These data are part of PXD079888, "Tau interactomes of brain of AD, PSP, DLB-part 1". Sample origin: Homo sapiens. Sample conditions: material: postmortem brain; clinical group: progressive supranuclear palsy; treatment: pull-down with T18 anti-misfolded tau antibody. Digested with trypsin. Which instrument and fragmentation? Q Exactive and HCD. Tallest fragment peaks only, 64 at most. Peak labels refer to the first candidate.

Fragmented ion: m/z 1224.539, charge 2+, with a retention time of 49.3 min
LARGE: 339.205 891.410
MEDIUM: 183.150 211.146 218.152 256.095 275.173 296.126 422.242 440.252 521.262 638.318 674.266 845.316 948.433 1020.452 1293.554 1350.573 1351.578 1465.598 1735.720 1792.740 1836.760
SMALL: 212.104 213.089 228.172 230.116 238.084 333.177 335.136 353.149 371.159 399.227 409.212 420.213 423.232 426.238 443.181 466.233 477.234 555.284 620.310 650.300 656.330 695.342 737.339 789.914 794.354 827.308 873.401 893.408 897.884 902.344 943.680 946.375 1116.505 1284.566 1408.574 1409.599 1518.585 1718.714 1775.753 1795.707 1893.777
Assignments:
- y2, 218.152
- b3-H2O, 296.126
- y3, 333.177
- internal PLQ, 339.205
- internal EPGS, 371.159
- b4-H2O, 409.212
- y4, 420.213
- internal SPLQ, 426.238
- internal PLQT, 440.252
- internal PTED, 443.181
- y5, 521.262
- b5, 555.284
- b6-H2O, 638.318
- y6, 650.300
- b6, 656.330
- y7, 737.339
- y8, 794.354
- y9-H2O, 873.401
- y9, 891.410
- y10, 1020.452
- y21++, 1116.505
- y12, 1293.554
- y13, 1350.573
- y13 isotope, 1351.578
- y14, 1465.598
- y17-NH3, 1775.753
- y17, 1792.740
- y18, 1893.777
Peptide: ESPLQTPTEDGSE[Carbamidomethyl]EPGSETSDAK (prob. 60%)
Measured neutral mass: 2447.063 Da